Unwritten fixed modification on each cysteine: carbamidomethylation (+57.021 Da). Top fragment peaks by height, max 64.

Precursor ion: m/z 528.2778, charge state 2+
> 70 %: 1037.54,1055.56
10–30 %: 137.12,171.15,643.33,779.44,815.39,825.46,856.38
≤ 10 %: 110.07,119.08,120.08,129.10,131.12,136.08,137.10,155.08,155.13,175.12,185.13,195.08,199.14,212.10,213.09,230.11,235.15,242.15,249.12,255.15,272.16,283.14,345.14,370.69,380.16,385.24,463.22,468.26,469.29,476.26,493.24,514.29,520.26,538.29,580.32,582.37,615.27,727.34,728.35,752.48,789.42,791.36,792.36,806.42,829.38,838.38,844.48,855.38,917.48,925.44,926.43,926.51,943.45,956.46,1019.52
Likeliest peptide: EFK[+8.0142]EEISR[+10.0083] - fairly high, 90%
Formula: C33[13C]12H72N6[15N]6O16
Explained intensity: 33%
Backbone bonds with an ion: 7 of 7
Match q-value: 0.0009
Protein match: Ubiquilin-4 (UBQLN4, Q9NRR5)
Residues: 36-43
Organism: Homo sapiens
Measured neutral mass: 1054.541 Da
Order taken from the database: none
Fragment matches:
- y1, 185.13
- y2, 272.16
- y3, 385.24
- y4, 514.29
- y5, 643.33
- y6, 779.44
- y7, 926.51
- a2, 249.12
- precursor, 1055.56
- F immonium, 120.08

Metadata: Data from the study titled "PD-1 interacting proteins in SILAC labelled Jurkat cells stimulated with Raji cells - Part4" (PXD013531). The material is from Homo sapiens. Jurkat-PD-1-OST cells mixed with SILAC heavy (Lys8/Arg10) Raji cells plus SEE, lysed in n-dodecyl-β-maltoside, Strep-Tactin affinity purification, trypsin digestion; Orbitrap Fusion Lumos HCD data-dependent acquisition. Recorded for this sample: strain: Jurkat T cells with heavy-labelled Raji B cells; material: PD-1-OST affinity-purified complexes from cell lysate; extract: Strep-Tactin affinity purification. The proteins had been digested by trypsin. Spectra were acquired on Orbitrap Fusion Lumos. Fragment m/z values are singly charged equivalents where a charge could be assigned, and as recorded otherwise.